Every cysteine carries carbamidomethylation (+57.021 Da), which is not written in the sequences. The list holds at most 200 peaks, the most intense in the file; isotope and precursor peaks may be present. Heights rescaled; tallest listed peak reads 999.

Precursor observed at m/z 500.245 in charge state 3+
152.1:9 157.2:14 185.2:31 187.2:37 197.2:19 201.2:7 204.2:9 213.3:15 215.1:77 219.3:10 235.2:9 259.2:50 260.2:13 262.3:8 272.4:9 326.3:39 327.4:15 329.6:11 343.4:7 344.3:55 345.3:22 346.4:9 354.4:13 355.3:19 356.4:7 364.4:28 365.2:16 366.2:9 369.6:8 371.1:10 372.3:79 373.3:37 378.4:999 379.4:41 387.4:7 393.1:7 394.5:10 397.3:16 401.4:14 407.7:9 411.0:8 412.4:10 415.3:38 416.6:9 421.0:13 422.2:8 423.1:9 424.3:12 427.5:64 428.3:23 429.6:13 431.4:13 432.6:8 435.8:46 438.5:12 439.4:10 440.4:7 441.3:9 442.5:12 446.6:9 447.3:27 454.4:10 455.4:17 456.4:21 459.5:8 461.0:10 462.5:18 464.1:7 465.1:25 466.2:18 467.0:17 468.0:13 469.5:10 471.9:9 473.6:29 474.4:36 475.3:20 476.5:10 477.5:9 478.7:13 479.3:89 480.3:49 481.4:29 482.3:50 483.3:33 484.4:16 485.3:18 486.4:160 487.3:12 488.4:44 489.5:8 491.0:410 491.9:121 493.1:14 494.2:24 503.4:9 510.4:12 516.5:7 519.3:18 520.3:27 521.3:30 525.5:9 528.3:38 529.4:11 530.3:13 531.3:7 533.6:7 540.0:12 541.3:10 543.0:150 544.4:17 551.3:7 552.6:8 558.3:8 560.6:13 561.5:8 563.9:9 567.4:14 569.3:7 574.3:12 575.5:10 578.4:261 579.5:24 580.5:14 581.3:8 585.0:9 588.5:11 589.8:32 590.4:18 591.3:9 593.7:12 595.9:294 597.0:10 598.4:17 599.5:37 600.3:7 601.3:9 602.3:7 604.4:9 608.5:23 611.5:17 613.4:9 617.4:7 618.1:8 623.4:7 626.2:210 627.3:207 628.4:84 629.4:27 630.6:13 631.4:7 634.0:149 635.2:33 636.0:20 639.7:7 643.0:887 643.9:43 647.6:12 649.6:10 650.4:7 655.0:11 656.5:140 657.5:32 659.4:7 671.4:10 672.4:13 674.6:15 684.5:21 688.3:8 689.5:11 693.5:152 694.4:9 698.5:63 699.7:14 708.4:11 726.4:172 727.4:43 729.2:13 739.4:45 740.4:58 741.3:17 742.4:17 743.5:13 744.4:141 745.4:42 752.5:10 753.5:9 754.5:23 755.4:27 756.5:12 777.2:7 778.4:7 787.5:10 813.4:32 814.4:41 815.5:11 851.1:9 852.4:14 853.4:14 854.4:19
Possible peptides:
#1 LTEALTDPHVCDK: firm, 99%
PTMs: only the fixed ones
Explained intensity: 45%
Measured neutral mass: 1497.713 Da
Order taken from the database: P8-H9, V10-K13
Annotated peaks:
187.2: a2
215.1: b2
344.3: b3
378.4: y6 2+
415.3: b4
435.8: y7 2+
486.4: y8 2+
521.3: y4
528.3: b5
529.4: b5 M+1
543.0: y9 2+
578.4: y10 2+
634.0: y11-H2O 2+
643.0: y11 2+
693.5: y12 2+
726.4: b7-H2O
727.4: b7-H2O M+1
744.4: b7
745.4: b7 M+1
755.4: y6
756.5: y6 M+1

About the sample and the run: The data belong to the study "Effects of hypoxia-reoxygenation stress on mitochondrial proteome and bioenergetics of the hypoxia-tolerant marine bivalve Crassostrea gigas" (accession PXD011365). The biological material was derived from Magallana gigas. Sample conditions: material: gill mitochondria; extract: phosphoprotein-enriched mitochondrial proteins. The proteins underwent trypsin digestion. Fragments were measured at unit resolution, so match them within 0.5 m/z.